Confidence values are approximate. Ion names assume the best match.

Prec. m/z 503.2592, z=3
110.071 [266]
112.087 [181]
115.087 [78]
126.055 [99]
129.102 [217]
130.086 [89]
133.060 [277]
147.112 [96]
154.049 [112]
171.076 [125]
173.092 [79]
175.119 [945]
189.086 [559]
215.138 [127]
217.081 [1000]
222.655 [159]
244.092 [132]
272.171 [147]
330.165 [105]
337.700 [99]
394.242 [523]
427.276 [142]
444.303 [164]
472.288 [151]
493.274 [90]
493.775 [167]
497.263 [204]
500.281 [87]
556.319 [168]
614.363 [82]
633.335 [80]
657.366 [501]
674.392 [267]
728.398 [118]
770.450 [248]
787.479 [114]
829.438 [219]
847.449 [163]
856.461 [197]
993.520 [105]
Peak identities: 175.119 is y1 | 272.171 is y2 | 472.288 is y4 | 728.398 is y6 | 856.461 is y7 | 993.520 is y8 | 497.263 is y8++ | 244.092 is b2 | 110.071 is imm(H) | 112.087 is imm(R-NH3)
Match: DQTAVHQQQSLPR
Est. probability: 0.99
Elemental formula: C62H102N22O22; Calculated monoisotopic mass: 1506.7539 Da; Precursor error: +1.2 ppm; Cleavages seen: 7 of 12; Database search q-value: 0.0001; Neutral mass: 1506.756 Da

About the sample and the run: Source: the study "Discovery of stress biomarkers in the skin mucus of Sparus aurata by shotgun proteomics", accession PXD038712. The biological material was derived from Sparus aurata. Sample details: material: skin mucus; treatment: hypoxia. Digestion: trypsin. The mass spectrometer was Q Exactive.